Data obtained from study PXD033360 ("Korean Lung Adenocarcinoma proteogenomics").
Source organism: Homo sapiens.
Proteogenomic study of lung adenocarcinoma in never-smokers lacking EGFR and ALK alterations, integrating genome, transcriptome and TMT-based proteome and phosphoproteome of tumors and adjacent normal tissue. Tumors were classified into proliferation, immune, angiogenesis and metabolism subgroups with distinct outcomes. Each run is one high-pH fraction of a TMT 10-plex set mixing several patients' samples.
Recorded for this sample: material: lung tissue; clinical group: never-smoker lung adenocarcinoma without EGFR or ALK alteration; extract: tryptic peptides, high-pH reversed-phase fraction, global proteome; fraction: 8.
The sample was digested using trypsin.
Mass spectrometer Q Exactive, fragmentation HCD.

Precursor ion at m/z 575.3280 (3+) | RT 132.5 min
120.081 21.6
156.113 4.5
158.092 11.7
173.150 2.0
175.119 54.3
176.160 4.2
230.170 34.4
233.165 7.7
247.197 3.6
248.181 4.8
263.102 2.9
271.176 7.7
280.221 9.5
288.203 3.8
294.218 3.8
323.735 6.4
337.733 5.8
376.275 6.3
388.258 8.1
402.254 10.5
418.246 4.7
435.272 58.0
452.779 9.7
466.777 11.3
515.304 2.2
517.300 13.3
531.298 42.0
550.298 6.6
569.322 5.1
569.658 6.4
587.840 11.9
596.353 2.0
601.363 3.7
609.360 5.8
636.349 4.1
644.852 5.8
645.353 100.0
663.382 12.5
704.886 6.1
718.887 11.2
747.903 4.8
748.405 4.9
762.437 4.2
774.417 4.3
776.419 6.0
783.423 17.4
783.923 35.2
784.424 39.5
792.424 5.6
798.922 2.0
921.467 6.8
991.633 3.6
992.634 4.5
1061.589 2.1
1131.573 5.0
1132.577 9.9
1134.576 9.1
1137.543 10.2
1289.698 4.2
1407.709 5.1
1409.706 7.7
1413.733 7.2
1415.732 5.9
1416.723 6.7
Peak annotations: 175.12 -> y1; 288.20 -> y2; 435.27 -> y3; 550.30 -> y4; 663.38 -> y5; 792.42 -> y6; 921.47 -> y7; 1137.54 -> y9; 294.22 -> b1++; 337.73 -> b2++; 402.25 -> b3++; 466.78 -> b4++; 1061.59 -> b5; 531.30 -> b5++; 587.84 -> b6++; 1289.70 -> b7; 645.35 -> b7++; 718.89 -> b8++; 158.09 -> y1-NH3; 271.18 -> y2-NH3; 418.25 -> y3-NH3; 774.42 -> y6-H2O; 636.35 -> b7-H2O++; 569.32 -> precursor-H2O+++; 263.10 -> int. DF; 120.08 -> Imm-F; 230.17 -> cleaved tag; 569.66 -> precursor-H2O+++ isotope
Likeliest peptide: [+229.1629]-K[+229.1629]SEEEIDFLR
Estimated probability: 99%
Monoisotopic mass: 1722.9558 Da
Mass error: +3.7 ppm
Intensity explained: 62%
Protein: Eukaryotic translation initiation factor 3 subunit L (EIF3L, Q9Y262)
Residues: 207-216
Organism: Homo sapiens
Observed mass: 1722.962 Da